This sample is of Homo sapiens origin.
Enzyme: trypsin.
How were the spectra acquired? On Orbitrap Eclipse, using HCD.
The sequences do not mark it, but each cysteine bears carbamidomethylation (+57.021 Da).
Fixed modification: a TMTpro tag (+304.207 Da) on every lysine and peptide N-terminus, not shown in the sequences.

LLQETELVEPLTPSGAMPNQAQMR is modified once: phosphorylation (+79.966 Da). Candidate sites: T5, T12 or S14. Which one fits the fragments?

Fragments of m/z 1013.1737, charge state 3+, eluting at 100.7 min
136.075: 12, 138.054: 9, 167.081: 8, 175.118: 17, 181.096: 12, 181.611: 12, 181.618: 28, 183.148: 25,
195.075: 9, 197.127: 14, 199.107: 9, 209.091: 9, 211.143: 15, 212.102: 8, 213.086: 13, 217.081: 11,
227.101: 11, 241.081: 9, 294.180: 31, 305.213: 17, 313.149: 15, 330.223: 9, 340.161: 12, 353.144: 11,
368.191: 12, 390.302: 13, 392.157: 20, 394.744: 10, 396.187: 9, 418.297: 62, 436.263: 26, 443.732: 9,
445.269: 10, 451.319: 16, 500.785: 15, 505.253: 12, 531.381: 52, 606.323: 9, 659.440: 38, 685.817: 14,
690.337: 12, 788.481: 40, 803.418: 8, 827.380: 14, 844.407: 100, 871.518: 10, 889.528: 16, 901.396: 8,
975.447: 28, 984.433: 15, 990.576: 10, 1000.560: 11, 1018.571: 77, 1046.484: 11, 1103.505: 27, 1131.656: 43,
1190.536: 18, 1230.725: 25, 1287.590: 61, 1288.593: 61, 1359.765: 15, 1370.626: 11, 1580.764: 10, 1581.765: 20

A fit to y11+ at 1190.536 and y12+ at 1287.590 is obtained with T12 and not with S14. For b6+ at 1018.571, b7+ at 1131.656 and b8+ at 1230.725, T12 gives a match and placement on T5 gives none. T12 carries the modification: LLQETELVEPLT[Phospho]PSGAMPNQAQMR.

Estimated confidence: 99%
Fragment ions: 175.12 -> y1+, 183.15 -> int. PL-CO, 199.11 -> int. EP-CO, 209.09 -> int. EP-H2O, 211.14 -> int. PL, 212.10 -> int. PN, 227.10 -> int. EP, 305.21 -> whole tag, 313.15 -> int. PSGA, 340.16 -> int. PNQ, 390.30 -> a1+, 392.16 -> int. PLT[Phospho], 418.30 -> b1+, 505.25 -> y4+, 531.38 -> b2+, 659.44 -> b3+, 685.82 -> y13-H3PO4++, 788.48 -> b4+, 827.38 -> y7-NH3+, 844.41 -> y7+, 871.52 -> b5-H2O+, 889.53 -> b5+, 975.45 -> y8+, 990.58 -> a6+, 1000.56 -> b6-H2O+, 1018.57 -> b6+, 1046.48 -> y9+, 1103.51 -> y10+, 1131.66 -> b7+, 1190.54 -> y11+, 1230.73 -> b8+, 1287.59 -> y12+, 1288.59 -> y12+ isotope, 1359.77 -> b9+, 1370.63 -> y13-H3PO4+, 1580.76 -> y15-H3PO4+, 1581.77 -> y15-H3PO4+ isotope